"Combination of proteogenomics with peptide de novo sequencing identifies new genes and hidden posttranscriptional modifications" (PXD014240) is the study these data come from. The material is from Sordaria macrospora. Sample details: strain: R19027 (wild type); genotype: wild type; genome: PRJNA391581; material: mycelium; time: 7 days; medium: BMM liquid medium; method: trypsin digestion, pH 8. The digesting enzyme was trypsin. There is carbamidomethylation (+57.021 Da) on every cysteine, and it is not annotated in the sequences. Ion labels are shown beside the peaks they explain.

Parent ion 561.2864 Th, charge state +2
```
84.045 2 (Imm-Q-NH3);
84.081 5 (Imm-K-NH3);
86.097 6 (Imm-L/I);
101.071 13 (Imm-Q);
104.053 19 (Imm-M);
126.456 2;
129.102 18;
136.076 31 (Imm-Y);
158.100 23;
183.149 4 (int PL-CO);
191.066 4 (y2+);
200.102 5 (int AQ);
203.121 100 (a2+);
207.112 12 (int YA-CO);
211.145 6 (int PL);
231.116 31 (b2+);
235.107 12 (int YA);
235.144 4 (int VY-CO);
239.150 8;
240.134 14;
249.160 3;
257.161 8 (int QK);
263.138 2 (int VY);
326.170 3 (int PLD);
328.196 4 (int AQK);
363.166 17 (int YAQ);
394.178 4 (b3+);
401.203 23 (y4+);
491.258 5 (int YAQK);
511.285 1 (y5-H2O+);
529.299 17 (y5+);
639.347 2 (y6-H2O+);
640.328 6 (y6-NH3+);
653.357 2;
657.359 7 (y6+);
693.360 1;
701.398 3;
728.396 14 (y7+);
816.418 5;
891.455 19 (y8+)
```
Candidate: MVYAQKPLDG
Confidence in the match: 99%
Formula: C50H80N12O15S
Error: -0.4 ppm
Matched intensity: 83%
Bond coverage: 6 of 9
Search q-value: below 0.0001